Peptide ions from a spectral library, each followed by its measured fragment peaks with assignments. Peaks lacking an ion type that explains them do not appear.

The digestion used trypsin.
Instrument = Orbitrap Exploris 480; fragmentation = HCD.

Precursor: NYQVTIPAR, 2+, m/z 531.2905
136.08	545 Imm-Y
169.10	47 int PA
173.13	117 int VT-28
175.12	207 y1
183.11	57 int VT-18
200.14	76 int QV-28
201.12	66 int VT
228.13	45 int QV
250.12	997 a2
261.09	72 b2-17
278.11	211 b2
292.13	98 int YQ
326.18	310 y3-17
343.21	530 y3
383.73	113 y7-18^2
389.15	87 b3-17
406.17	373 b3
456.29	179 y4
505.24	47 b4
557.34	999 y5
656.41	981 y6
766.45	55 y7-18
767.44	183 y7-17
784.47	809 y7
Conf.: 99%

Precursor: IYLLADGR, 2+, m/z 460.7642
136.08	999 Imm-Y
175.12	90 y1
199.18	77 int LL-28
227.18	49 int LL
232.14	802 y2
249.16	894 a2
277.15	531 b2
329.16	38 y3-18
330.14	71 y3-17
347.17	263 y3
390.24	88 b3
401.18	49 y4-17
418.21	370 y4
531.29	449 y5
644.37	805 y6
807.43	274 y7
Conf.: 99%

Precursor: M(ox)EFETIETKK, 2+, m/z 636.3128
120.08	443 Imm-F
129.10	716 y1-18
130.09	160 y1-17
147.11	280 y1
213.09	174 b2-64
230.15	256 int TK
249.09	656 a2
259.08	242 b2-18
275.21	202 y2
277.09	559 b2
277.12	111 int EF
360.16	182 b3-64
376.26	347 y3
424.15	374 b3
487.29	92 y4-18
505.30	236 y4
604.31	290 p-64^2
719.43	536 y6
830.46	155 y7-18
848.47	642 y7
977.53	97 y8-18
995.54	999 y8
1124.58	205 y9
Conf.: 99%

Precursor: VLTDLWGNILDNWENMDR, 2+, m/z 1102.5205
159.09	299 Imm-W
175.12	578 y1
185.17	413 a2
213.16	447 b2
217.08	162 int TD
330.17	457 int LTD
429.24	348 b4
535.23	209 y4
964.39	530 y7
1079.42	363 y8
1192.50	613 y9
1305.59	220 y10
1419.63	262 y11
1476.65	999 y12
1662.74	558 y13
Conf.: 99%

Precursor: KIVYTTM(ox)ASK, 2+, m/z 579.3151
129.10	999 y1-18
130.09	32 y1-17
136.08	23 Imm-Y
147.11	51 y1
214.19	59 a2
224.18	65 b2-18
225.16	56 b2-17
234.15	58 y2
242.19	84 b2
305.18	44 y3
313.26	73 a3
323.24	44 b3-18
324.23	20 b3-17
341.26	54 b3
388.22	35 y4-64
452.21	29 y4
489.27	41 y5-64
547.32	67 p-64^2
553.26	71 y5
570.81	31 p-17^2
590.32	83 y6-64
654.31	125 y6
753.38	154 y7-64
817.38	198 y7
852.45	319 y8-64
898.44	27 y8-18
916.44	339 y8
965.53	101 y9-64
1011.52	20 b9
1029.53	99 y9
Conf.: 99%